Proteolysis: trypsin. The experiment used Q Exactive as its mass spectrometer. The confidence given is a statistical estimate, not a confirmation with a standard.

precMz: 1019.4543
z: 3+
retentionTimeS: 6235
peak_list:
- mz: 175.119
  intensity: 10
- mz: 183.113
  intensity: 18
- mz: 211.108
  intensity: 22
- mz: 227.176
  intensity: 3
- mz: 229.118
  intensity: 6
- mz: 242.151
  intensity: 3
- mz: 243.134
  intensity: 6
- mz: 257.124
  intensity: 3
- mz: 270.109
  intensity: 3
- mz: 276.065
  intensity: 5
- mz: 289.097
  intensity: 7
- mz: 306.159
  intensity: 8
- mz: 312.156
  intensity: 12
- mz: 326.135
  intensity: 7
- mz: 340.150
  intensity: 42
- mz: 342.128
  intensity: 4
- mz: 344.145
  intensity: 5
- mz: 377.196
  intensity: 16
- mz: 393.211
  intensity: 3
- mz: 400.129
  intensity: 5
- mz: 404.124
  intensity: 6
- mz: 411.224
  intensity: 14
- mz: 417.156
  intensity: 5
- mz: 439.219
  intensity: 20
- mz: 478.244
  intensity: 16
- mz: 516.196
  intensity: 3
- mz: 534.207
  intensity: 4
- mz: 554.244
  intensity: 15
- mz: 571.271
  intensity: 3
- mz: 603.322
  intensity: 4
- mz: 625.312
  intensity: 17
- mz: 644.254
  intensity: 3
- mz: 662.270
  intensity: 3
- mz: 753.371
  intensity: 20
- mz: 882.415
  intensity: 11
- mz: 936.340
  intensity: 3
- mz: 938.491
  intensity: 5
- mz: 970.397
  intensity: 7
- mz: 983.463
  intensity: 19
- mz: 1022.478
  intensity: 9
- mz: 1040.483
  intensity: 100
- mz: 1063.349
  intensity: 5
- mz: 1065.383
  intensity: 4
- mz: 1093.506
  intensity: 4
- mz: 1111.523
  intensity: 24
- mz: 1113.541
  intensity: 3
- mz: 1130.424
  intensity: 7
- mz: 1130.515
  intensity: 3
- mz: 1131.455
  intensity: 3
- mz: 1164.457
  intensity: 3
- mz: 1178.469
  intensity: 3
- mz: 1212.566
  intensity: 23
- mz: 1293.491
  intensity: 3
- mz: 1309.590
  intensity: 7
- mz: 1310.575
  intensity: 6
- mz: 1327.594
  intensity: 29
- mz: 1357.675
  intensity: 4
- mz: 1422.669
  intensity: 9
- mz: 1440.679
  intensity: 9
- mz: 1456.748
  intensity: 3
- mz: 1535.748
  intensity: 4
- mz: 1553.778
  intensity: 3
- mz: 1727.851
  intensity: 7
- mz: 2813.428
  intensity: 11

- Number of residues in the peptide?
  26 residues in total.

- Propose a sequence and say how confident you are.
  (pyro)-QVEVDC(cam)QQC(cam)MLEILDTAGTEQFTAMR
Match confidence: 0.99
Close rivals: none

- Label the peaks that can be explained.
  175.12 y_1 | 306.16 y_2 | 377.20 y_3 | 478.24 y_4 | 625.31 y_5 | 753.37 y_6 | 882.42 y_7 | 983.46 y_8 | 1040.48 y_9 | 1111.52 y_10 | 1212.57 y_11 | 1327.59 y_12 | 1440.68 y_13 | 211.11 b_2 | 340.15 b_3 | 439.22 b_4 | 554.24 b_5 | 970.40 b_8 | 1130.42 b_9 | 1022.48 y_9-H2O | 1093.51 y_10-H2O | 1310.58 y_12-NH3 | 1422.67 y_13-H2O | 1535.75 y_14-H2O | 183.11 a_2 | 312.16 a_3 | 411.22 a_4 | 227.18 internal-IL | 229.12 internal-VE | 243.13 internal-LE | 257.12 internal-QQ | 276.07 internal-DC(cam) | 289.10 internal-C(cam)Q | 326.14 internal-EVD-H2O | 344.15 internal-EVD | 404.12 internal-DC(cam)Q | 417.16 internal-C(cam)QQ | 534.21 internal-C(cam)MLE

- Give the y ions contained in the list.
  y1, y2, y3, y4, y5, y6, y7, y8, y9, y10, y11, y12 and y13.

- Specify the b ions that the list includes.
  b2, b3, b4, b5, b8 and b9.